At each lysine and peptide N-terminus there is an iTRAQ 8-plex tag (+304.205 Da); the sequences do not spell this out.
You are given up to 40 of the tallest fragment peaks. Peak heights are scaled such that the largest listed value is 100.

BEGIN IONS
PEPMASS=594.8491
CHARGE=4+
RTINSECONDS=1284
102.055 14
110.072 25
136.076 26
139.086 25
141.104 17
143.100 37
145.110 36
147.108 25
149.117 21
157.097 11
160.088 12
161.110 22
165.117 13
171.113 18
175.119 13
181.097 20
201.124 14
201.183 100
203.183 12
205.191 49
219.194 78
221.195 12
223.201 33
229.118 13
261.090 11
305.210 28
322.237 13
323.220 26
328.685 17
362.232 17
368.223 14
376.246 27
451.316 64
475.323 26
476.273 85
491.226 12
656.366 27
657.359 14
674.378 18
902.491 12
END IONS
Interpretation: GNPTVEVDLYTKK
ID confidence: probable, 90%
Runners-up: none in contention
Mods: only the fixed ones; Elemental formula: C86[13C]21H178N25[15N]3O31; Calculated mass: 2375.3828 Da; Precursor mass error: -6.5 ppm; Share of listed intensity explained: 29%; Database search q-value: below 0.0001; Neutral mass: 2375.367 Da
Fragment assignments: 451.316 y(1), 362.232 b(1), 476.273 b(2), 674.378 b(4), 902.491 b(6), 656.366 b(4)-H2O, 657.359 b(4)-NH3, 102.055 imm E, 136.076 imm Y, 305.210 intact tag

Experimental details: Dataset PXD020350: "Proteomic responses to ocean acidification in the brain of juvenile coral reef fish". The sample was sourced from Acanthochromis polyacanthus. Sample details: material: whole brain; time: juvenile, 5 weeks old; extract: protein, tryptic peptides, SCX fractionated; mixed channels: control and elevated CO2 (short-term, long-term, inter-generational) for sensitive and tolerant parental phenotypes. For digestion, trypsin was used. Data were collected on Q Exactive HF.